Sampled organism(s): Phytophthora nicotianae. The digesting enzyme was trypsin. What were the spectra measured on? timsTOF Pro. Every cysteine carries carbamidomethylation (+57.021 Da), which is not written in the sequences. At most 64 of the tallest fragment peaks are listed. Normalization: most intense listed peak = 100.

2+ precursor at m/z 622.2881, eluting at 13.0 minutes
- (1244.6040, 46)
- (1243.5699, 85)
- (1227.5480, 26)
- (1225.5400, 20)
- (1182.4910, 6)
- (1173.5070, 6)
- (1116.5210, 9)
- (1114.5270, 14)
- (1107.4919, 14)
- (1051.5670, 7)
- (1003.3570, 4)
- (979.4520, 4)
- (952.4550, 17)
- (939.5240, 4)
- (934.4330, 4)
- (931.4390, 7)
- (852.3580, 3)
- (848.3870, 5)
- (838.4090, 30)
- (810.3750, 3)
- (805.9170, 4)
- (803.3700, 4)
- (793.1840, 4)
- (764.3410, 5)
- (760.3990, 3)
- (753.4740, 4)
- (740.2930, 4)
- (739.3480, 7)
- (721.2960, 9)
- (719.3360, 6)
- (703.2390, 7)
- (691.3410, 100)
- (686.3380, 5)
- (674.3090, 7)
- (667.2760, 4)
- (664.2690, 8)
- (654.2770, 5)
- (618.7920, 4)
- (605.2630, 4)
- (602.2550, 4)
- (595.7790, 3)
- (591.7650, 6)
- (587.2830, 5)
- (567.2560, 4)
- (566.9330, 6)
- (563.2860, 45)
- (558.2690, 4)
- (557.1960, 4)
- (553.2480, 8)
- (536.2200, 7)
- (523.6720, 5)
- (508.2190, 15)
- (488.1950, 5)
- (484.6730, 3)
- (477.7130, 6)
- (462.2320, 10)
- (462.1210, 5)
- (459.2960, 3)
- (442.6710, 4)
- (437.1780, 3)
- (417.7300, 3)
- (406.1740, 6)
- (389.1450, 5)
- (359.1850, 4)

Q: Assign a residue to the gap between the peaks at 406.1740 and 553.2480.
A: That is a gap of 147.0740, so it matches phenylalanine (F) (residue mass 147.0684).

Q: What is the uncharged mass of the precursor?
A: First m/z − 1.00728, then × 2: 1242.562 Da.

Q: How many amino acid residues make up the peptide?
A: 11 amino acid residues.

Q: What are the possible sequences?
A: AGYNFQTSAER, probability 99%

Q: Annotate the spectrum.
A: 389.1450 (b4-NH3), 406.1740 (b4), 462.2320 (y4), 536.2200 (b5-NH3), 553.2480 (b5), 558.2690 (y9(2+)), 563.2860 (y5), 664.2690 (b6-NH3), 674.3090 (y6-NH3), 691.3410 (y6), 764.3410 (b7-H2O), 838.4090 (y7), 852.3580 (b8-NH3), 934.4330 (y8-H2O), 952.4550 (y8), 1243.5699 (p)

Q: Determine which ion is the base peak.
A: The annotation at m/z 691.3410 is y6, which stands for the last 6 residues (QTSAER), charge 1+.

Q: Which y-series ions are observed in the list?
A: y4, y5, y6, y7, y8 and y9.

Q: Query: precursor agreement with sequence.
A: Calculated m/z: 622.2887; error: -1.0 ppm.

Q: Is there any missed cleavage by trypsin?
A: Missed cleavages: none.